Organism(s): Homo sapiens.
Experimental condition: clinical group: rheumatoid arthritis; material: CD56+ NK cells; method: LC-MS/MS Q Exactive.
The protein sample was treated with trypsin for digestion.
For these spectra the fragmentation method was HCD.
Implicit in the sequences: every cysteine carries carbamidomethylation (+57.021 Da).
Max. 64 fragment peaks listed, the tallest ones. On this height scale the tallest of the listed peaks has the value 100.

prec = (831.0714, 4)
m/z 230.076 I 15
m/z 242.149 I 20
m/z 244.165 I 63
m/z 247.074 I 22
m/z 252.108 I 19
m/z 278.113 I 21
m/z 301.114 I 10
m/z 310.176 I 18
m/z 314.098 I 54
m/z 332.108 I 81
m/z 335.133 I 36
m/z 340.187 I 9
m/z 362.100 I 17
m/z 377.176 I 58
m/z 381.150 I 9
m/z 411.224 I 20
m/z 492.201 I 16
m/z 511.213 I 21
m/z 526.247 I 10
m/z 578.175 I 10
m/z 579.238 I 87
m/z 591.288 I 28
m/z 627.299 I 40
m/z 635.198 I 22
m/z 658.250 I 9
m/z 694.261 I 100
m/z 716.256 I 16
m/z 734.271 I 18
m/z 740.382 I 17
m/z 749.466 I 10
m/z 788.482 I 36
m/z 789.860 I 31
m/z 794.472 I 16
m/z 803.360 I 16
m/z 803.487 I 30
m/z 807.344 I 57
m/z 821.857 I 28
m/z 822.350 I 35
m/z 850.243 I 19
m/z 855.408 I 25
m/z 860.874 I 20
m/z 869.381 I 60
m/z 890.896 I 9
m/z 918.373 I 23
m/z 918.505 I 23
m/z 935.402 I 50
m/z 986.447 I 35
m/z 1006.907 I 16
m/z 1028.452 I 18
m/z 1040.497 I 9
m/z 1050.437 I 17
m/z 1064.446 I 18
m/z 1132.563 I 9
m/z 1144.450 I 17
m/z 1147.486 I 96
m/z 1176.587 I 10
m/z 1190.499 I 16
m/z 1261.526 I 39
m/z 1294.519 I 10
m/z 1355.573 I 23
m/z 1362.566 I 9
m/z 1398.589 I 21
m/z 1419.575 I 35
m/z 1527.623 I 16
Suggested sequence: DTDMDGVGDQCDNCPLEHNPDQLDSDSDR via the M+1 peak (prob. 0.65); DTDMDGVGDQCDN(deam)CPLEHNPDQLDSDSDR (prob. 0.20)
The 1 Da shift has two readings: isotope or deamidation.
Source protein: Thrombospondin-1 (THBS1, P07996)
Residues: 823-851
Measured neutral mass: 3320.256 Da (M+1 peak)
Explained peaks, assuming the first: 230.076 is internal DN; 242.149 is internal QL; 247.074 is internal DM; 252.108 is internal HN; 301.114 is internal GDQ; 314.098 is b3-H2O; 332.108 is b3; 340.187 is internal PLE; 362.100 is internal DMD; 377.176 is y3; 381.150 is internal EHN; 492.201 is y4; 578.175 is b5; 579.238 is y5; 591.288 is internal PLEHN; 635.198 is b6; 694.261 is y6; 716.256 is b7-H2O; 734.271 is b7; 807.344 is y7; 860.874 is y15-NH3++; 869.381 is y15++; 918.373 is y8-NH3; 935.402 is y8; 1050.437 is y9; 1147.486 is y10; 1261.526 is y11; 1398.589 is y12; 1527.623 is y13